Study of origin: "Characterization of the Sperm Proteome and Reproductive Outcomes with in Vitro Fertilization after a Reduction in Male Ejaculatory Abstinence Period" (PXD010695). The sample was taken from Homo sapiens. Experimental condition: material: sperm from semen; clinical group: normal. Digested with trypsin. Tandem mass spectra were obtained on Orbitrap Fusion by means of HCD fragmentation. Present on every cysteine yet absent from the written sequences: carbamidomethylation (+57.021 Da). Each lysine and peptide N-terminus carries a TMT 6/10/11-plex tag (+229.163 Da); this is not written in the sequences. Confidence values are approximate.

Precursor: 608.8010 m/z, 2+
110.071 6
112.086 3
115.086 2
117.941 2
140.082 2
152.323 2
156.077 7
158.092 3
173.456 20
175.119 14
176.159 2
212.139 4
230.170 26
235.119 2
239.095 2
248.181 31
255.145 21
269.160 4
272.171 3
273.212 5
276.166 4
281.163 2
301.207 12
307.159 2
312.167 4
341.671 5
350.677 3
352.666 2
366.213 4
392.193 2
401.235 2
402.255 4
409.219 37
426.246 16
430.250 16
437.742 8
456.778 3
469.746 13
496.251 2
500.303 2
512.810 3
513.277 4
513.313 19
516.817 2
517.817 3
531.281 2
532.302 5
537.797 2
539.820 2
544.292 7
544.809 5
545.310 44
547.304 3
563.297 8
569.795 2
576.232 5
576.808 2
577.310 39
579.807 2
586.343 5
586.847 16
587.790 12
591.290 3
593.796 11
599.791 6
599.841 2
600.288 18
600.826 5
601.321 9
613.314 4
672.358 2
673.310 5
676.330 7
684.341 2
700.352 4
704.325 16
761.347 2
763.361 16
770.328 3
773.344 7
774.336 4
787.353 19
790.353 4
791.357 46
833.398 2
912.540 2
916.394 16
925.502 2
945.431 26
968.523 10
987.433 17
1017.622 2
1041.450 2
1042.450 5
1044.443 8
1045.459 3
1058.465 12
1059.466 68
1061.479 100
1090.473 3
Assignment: AENCSPGPR
Conf.: 99%
Modified residues: only the fixed ones; Molecular formula: C46[13C]4H82N15[15N]O17S; Bonds covered: 7 of 8; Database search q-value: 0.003; Residues the ladder does not order: P6-G7
Peak identities: 112.09: immonium R-NH3 | 158.09: y1-NH3 | 175.12: y1 | 230.17: intact tag | 255.15: y2-NH3 | 272.17: y2 | 273.21: a1 | 301.21: b1 | 312.17: y3-NH3 | 402.26: a2 | 409.22: y4-NH3 | 426.25: y4 | 430.25: b2 | 496.25: y5-NH3 | 513.28: y5 | 544.29: b3 | 599.79: precursor-H2O++ | 600.29: precursor-NH3++ | 673.31: y6 | 676.33: a4 | 704.33: b4 | 763.36: a5 | 770.33: y7-NH3 | 773.34: b5-H2O | 774.34: b5-NH3 | 787.35: y7 | 791.36: b5 | 916.39: y8 | 945.43: b7